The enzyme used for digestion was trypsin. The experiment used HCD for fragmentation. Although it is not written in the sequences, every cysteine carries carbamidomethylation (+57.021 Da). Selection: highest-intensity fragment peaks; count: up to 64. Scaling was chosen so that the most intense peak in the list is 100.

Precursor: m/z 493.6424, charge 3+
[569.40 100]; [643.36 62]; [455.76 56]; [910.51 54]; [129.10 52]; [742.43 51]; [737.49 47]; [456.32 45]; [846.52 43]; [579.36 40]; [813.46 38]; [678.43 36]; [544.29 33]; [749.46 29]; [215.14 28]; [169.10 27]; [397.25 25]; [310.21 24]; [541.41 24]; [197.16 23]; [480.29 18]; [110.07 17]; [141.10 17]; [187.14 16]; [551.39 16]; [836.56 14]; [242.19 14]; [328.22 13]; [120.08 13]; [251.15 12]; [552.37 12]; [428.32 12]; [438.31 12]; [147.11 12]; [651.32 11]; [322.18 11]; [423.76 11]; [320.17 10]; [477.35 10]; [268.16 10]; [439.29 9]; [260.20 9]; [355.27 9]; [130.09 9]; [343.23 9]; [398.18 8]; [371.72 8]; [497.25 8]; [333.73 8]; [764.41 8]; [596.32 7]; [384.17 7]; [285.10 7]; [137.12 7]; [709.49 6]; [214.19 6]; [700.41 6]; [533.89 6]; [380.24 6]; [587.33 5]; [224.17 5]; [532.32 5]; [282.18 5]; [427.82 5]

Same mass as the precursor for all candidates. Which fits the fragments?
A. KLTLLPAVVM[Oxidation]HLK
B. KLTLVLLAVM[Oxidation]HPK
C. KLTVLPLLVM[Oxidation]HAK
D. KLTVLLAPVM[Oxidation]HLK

Answer: A
A count of matched b and y ions gives 18 for A, 4 for B, 3 for C and 9 for D.

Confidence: near certain
What each peak is: 147.11 -> y1, 260.20 -> y2, 397.25 -> y3, 544.29 -> y4, 643.36 -> y5, 322.18 -> y5++, 742.43 -> y6, 371.72 -> y6++, 813.46 -> y7, 910.51 -> y8, 455.76 -> y8++, 242.19 -> b2, 343.23 -> b3, 456.32 -> b4, 569.40 -> b5, 333.73 -> b6++, 737.49 -> b7, 836.56 -> b8, 129.10 -> y1-H2O, 130.09 -> y1-NH3, 480.29 -> y4-CH4SO, 579.36 -> y5-CH4SO, 678.43 -> y6-CH4SO, 749.46 -> y7-CH4SO, 846.52 -> y8-CH4SO, 423.76 -> y8-CH4SO++, 224.17 -> b2-H2O, 438.31 -> b4-H2O, 439.29 -> b4-NH3, 551.39 -> b5-H2O, 552.37 -> b5-NH3, 214.19 -> a2, 428.32 -> a4, 541.41 -> a5, 709.49 -> a7, 141.10 -> internal PA-CO, 169.10 -> internal PA, 187.14 -> internal LT-CO, 215.14 -> internal LT, 251.15 -> internal HL, 268.16 -> internal PAV, 282.18 -> internal LPA, 285.10 -> internal M[Oxidation]H, 310.21 -> internal LTL-H2O, 328.22 -> internal LTL, 384.17 -> internal VM[Oxidation]H, 398.18 -> internal M[Oxidation]HL, 497.25 -> internal VM[Oxidation]HL, 651.32 -> internal PAVVM[Oxidation]H, 110.07 -> imm H